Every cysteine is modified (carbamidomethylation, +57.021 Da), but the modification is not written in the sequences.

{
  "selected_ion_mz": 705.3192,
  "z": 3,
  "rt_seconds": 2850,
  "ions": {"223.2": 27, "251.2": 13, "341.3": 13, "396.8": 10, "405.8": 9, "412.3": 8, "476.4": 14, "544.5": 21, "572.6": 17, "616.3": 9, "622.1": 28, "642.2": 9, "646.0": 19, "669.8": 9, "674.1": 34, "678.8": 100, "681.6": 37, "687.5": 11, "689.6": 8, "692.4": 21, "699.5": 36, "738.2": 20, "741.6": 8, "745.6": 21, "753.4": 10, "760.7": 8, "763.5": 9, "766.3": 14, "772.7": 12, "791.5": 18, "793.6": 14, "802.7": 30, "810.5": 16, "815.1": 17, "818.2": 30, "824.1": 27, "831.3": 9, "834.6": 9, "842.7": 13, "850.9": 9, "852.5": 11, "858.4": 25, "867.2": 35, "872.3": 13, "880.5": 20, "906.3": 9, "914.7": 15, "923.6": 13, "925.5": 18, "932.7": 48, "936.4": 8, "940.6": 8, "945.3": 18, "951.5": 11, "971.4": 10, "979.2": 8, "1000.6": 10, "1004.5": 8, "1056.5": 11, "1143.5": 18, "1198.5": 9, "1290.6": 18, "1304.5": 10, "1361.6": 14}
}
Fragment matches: 223.2 = a2 | 251.2 = b2 | 341.3 = y6(2+) or y3-H2O | 405.8 = y7(2+) | 412.3 = y4-H2O | 544.5 = y5 | 646.0 = y11(2+) | 681.6 = y12(2+) or y6 | 699.5 = parent-H2O(3+) | 745.6 = y13(2+) | 753.4 = b6 | 802.7 = y14(2+) | 810.5 = y7 | 867.2 = y15(2+) | 925.5 = y8 | 932.7 = y16(2+) | 971.4 = b8 | 1056.5 = y9 | 1143.5 = y10 | 1290.6 = y11 | 1304.5 = b11 | 1361.6 = y12
Matches:
1) SYMENKAFSMDEHNAALR (prob. 99%)
Modifications: none; Molecular formula: C89H136N26O30S2; Matched intensity: 40%; Backbone bonds with an ion: 11 of 17; Protein's organism: Pogona vitticeps; Neutral mass: 2112.936 Da; Residues the ladder does not order: S1-Y2, E12-H13, N14-R18

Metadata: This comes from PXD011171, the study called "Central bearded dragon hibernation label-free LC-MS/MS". Organism(s): Pogona vitticeps. Protease for the digest: trypsin. Instrument | Orbitrap Fusion Lumos. Low-resolution MS/MS; allow 0.5 m/z on fragment masses.